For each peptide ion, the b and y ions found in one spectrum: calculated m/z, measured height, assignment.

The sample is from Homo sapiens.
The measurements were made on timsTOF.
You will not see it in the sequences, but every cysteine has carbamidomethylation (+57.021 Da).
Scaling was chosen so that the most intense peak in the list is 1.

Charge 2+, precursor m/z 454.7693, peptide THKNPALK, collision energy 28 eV
- pic 331.2340 / 0.43 <y3+>
- pic 367.2088 / 0.17 <b3+>
- pic 428.2867 / 0.37 <y4+>
- pic 481.2518 / 0.14 <b4+>
- pic 542.3297 / 0.32 <y5+>
- pic 578.3045 / 0.56 <b5+>
- pic 649.3416 / 0.53 <b6+>
- pic 670.4246 / 1.00 <y6+>
- pic 762.4257 / 0.72 <b7+>
- pic 807.4835 / 0.51 <y7+>

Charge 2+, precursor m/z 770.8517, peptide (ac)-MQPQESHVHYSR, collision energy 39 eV
- pic 302.1169 / 0.96 <b2+>
- pic 425.2143 / 1.00 <y3+>
- pic 527.2283 / 0.88 <b4+>
- pic 562.2732 / 0.79 <y4+>
- pic 661.3416 / 0.80 <y5+>
- pic 798.4006 / 0.49 <y6+>
- pic 880.3618 / 0.59 <b7+>
- pic 885.4326 / 0.43 <y7+>
- pic 1014.4752 / 0.60 <y8+>
- pic 1239.5865 / 0.49 <y10+>

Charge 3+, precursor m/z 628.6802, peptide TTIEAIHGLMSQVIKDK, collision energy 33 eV
- pic 203.1026 / 0.54 <b2+>
- pic 262.1397 / 0.56 <y2+>
- pic 390.2347 / 0.32 <y3+>
- pic 445.2293 / 0.57 <b4+>
- pic 503.3188 / 0.37 <y4+>
- pic 559.8156 / 0.36 <y10++>
- pic 602.3872 / 0.32 <y5+>
- pic 628.3450 / 0.59 <y11++>
- pic 629.3505 / 0.38 <b6+>
- pic 684.8870 / 0.53 <y12++>
- pic 720.4056 / 0.29 <y13++>
- pic 730.4457 / 0.16 <y6+>
- pic 766.4094 / 0.33 <b7+>
- pic 784.9269 / 0.65 <y14++>
- pic 817.4778 / 0.23 <y7+>
- pic 841.4689 / 1.00 <y15++>
- pic 891.9927 / 0.29 <y16++>
- pic 936.5149 / 0.31 <b9+>
- pic 948.5182 / 0.37 <y8+>
- pic 1118.6238 / 0.14 <y10+>
- pic 1381.7144 / 0.25 <b13+>

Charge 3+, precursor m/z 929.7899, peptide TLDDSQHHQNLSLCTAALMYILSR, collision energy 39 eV
- pic 375.2350 / 0.13 <y3+>
- pic 488.3191 / 0.27 <y4+>
- pic 532.2249 / 0.47 <b5+>
- pic 588.7551 / 0.47 <b10++>
- pic 651.3824 / 0.34 <y5+>
- pic 688.8131 / 0.71 <b12++>
- pic 895.5070 / 0.62 <y7+>
- pic 911.4128 / 0.51 <b16++>
- pic 946.9314 / 0.69 <b17++>
- pic 996.0137 / 1.00 <y17++>
- pic 1068.9937 / 0.78 <b19++>
- pic 1207.0674 / 0.38 <b21++>

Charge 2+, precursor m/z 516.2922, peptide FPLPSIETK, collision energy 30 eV
- pic 245.1284 / 0.21 <b2+>
- pic 248.1605 / 0.36 <y2+>
- pic 377.2031 / 0.49 <y3+>
- pic 577.3192 / 0.46 <y5+>
- pic 655.3813 / 0.39 <b6+>
- pic 674.3719 / 1.00 <y6+>
- pic 784.4240 / 0.06 <b7+>
- pic 787.4560 / 0.44 <y7+>
- pic 884.5088 / 0.40 <y8+>

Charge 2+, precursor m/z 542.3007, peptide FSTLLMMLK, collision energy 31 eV
- pic 235.1077 / 0.29 <b2+>
- pic 391.2374 / 1.00 <y3+>
- pic 449.2395 / 0.37 <b4+>
- pic 522.2778 / 0.83 <y4+>
- pic 635.3619 / 0.17 <y5+>
- pic 748.4460 / 0.58 <y6+>
- pic 849.4937 / 0.69 <y7+>
- pic 936.5257 / 0.41 <y8+>

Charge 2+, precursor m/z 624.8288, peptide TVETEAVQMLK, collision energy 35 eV
- pic 391.2374 / 0.92 <y3+>
- pic 431.2137 / 0.74 <b4+>
- pic 519.2960 / 0.67 <y4+>
- pic 618.3643 / 0.90 <y5+>
- pic 631.2933 / 0.59 <b6+>
- pic 689.4015 / 0.70 <y6+>
- pic 818.4440 / 0.39 <y7+>
- pic 919.4918 / 1.00 <y8+>
- pic 989.4608 / 0.67 <b9+>
- pic 1048.5343 / 0.72 <y9+>
- pic 1147.6028 / 0.44 <y10+>

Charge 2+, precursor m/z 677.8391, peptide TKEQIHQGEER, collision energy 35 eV
- pic 230.1499 / 0.64 <b2+>
- pic 487.2511 / 0.62 <b4+>
- pic 490.2256 / 0.35 <y4+>
- pic 600.3351 / 0.28 <b5+>
- pic 618.2842 / 1.00 <y5+>
- pic 737.3940 / 0.36 <b6+>
- pic 755.3431 / 0.25 <y6+>
- pic 868.4272 / 0.58 <y7+>
- pic 996.4857 / 0.27 <y8+>
- pic 1125.5283 / 0.29 <y9+>

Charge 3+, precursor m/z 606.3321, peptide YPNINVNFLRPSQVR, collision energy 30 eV
- pic 261.1234 / 0.83 <b2+>
- pic 375.1663 / 0.36 <b3+>
- pic 428.2616 / 0.75 <y7++>
- pic 501.7958 / 0.69 <y8++>
- pic 558.8173 / 1.00 <y9++>
- pic 586.3307 / 0.41 <y5+>
- pic 602.2933 / 0.53 <b5+>
- pic 608.3515 / 0.65 <y10++>
- pic 665.3729 / 0.62 <y11++>
- pic 721.9150 / 0.44 <y12++>
- pic 778.9364 / 0.65 <y13++>
- pic 827.4628 / 0.85 <y14++>

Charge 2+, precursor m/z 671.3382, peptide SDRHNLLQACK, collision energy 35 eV
- pic 307.1435 / 0.41 <y2+>
- pic 359.1674 / 0.80 <b3+>
- pic 378.1806 / 1.00 <y3+>
- pic 610.2692 / 0.51 <b5+>
- pic 723.3533 / 0.59 <b6+>
- pic 732.4073 / 0.29 <y6+>
- pic 836.4373 / 0.44 <b7+>
- pic 964.4959 / 0.30 <b8+>
- pic 1035.5330 / 0.14 <b9+>